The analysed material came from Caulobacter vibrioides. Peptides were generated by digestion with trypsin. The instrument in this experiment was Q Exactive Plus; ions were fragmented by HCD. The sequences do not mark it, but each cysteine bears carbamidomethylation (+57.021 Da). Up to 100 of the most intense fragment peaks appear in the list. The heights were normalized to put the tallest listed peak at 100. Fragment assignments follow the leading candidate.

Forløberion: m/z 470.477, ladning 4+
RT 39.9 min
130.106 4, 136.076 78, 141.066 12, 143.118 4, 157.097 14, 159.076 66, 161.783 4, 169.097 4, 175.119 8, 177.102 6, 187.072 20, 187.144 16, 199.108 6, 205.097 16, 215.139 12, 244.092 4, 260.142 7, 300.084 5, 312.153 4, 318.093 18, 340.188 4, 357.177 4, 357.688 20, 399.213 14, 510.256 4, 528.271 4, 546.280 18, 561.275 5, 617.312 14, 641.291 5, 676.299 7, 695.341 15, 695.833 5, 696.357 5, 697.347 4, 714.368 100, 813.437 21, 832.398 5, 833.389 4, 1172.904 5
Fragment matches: y1 +R = 175.12 | y3 +SH = 399.21 | y4 +F = 546.28 | y5 +A = 617.31 | y6 +P = 714.37 | y6^2+ = 357.69 | y7 +V = 813.44 | b2 +DA = 187.07 | y4-H2O = 528.27 | y6-H2O = 696.36 | y6-NH3 = 697.35 | a2 = 159.08 | GV internal = 157.10 | PA internal = 169.10 | FG-CO internal = 177.10 | FG internal = 205.10 | MK internal = 260.14 | DSD-H2O internal = 300.08 | DSD internal = 318.09
Matches:
  DAFGVDSDMKVPAFSHR, probability 99%
Calculated mass: 1877.8730 Da
Intensity explained: 64%
Bonds covered: 7 of 16
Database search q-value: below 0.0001
From protein: Cobaltochelatase subunit CobS (CCNA_03115, A0A0H3CCB1)
Neutral mass: 1877.879 Da